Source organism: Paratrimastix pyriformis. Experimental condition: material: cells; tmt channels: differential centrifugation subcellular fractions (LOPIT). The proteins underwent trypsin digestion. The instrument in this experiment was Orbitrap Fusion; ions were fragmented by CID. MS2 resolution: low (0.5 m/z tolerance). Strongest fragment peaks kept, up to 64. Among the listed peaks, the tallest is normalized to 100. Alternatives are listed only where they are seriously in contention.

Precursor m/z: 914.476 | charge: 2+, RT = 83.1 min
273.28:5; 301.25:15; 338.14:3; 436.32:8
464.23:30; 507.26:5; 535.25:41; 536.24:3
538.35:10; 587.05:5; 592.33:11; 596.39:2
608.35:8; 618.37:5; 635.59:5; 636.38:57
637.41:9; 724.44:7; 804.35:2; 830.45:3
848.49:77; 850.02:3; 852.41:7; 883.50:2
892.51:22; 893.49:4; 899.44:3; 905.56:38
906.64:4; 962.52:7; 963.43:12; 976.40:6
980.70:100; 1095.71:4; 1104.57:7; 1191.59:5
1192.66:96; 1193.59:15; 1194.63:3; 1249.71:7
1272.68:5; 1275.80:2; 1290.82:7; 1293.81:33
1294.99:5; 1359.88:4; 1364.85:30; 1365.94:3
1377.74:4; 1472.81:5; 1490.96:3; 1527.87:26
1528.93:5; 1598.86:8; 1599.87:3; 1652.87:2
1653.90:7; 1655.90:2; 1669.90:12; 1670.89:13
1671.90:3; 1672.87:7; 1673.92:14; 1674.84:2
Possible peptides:
1) [+229.1629]-AYATPDQQSVSIYR (secure, 99%)
Molecular formula: C78[13C]4H127N20[15N]O26
Theoretical neutral mass: 1826.9366 Da
Matched intensity: 83%
Protein match: Uncharacterized protein (PAPYR_1050, A0ABQ8UTF4)
Protein positions: 105-118
Species: Paratrimastix pyriformis
Residues whose order the peaks leave open: none
Ions assigned:
| m/z | ion |
|---|---|
| 338.14 | y2 |
| 538.35 | y4 |
| 724.44 | y6 |
| 852.41 | y7 |
| 980.70 | y8 |
| 1095.71 | y9 |
| 1192.66 | y10 |
| 1293.81 | y11 |
| 1364.85 | y12 |
| 1527.87 | y13 |
| 301.25 | b1 |
| 464.23 | b2 |
| 535.25 | b3 |
| 636.38 | b4 |
| 848.49 | b6 |
| 976.40 | b7 |
| 1104.57 | b8 |
| 1191.59 | b9 |
| 1290.82 | b10 |
| 1377.74 | b11 |
| 1490.96 | b12 |
| 1653.90 | b13 |
| 962.52 | y8-18 |
| 963.43 | y8-17 |
| 1275.80 | y11-18 |
| 618.37 | b4-18 |
| 830.45 | b6-18 |
| 1272.68 | b10-18 |
| 1359.88 | b11-18 |
| 1472.81 | b12-18 |
| 273.28 | a1 |
| 436.32 | a2 |
| 507.26 | a3 |
| 608.35 | a4 |
| 905.56 | parent-18^2 |
| 536.24 | b3+i |
| 1193.59 | y10+i |
| 1294.99 | y11+i |
| 1365.94 | y12+i |
| 1528.93 | y13+i |